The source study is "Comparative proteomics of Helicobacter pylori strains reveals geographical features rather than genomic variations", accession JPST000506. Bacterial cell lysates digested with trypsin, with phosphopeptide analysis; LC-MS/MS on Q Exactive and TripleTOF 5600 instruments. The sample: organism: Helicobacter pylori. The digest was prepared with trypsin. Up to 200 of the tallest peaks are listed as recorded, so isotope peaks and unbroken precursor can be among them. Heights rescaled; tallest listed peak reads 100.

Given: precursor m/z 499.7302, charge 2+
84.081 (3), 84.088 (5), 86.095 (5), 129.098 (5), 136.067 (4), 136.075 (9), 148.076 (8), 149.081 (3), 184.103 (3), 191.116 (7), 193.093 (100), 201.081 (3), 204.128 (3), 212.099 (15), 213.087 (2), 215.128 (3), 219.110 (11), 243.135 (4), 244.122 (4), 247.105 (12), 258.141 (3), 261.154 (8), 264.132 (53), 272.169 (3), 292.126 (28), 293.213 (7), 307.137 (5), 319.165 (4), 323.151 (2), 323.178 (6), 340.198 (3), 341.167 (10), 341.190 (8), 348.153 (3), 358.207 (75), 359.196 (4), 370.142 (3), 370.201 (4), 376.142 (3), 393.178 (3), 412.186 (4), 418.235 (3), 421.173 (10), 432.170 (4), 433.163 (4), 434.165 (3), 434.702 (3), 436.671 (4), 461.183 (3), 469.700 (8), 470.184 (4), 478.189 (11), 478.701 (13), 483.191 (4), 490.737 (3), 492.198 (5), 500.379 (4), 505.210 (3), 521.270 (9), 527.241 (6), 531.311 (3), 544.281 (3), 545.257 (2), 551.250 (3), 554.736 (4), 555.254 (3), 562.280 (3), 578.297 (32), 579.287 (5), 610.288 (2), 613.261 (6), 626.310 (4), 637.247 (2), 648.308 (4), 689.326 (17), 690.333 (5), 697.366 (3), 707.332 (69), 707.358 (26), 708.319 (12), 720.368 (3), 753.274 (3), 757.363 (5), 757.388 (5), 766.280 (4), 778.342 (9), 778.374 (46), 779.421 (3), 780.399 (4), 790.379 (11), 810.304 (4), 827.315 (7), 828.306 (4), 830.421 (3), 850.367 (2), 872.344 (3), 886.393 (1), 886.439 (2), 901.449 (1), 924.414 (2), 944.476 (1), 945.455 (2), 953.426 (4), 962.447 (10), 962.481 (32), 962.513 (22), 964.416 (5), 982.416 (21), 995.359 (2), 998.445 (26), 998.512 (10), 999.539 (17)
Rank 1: [+57.0215]-YAEGYPNK
Reliability: highly likely
Calculated mass: 997.4505 Da
Precursor error: -4.7 ppm
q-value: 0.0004
Organism: Helicobacter pylori
Neutral mass: 997.446 Da
Order taken from the database: N7-K8
Annotation: y2 at 261.154; y3 at 358.207; y4 at 521.270; y5 at 578.297; y6 at 707.332; y7 at 778.374; b2 at 292.126; b3 at 421.173; b4 at 478.189; y3-H2O at 340.198; y6-H2O at 689.326; a1 at 193.093; a2 at 264.132; a3 at 393.178; Imm-K-NH3 at 84.081; Imm-Y at 136.075; y6-H2O iso1 at 690.333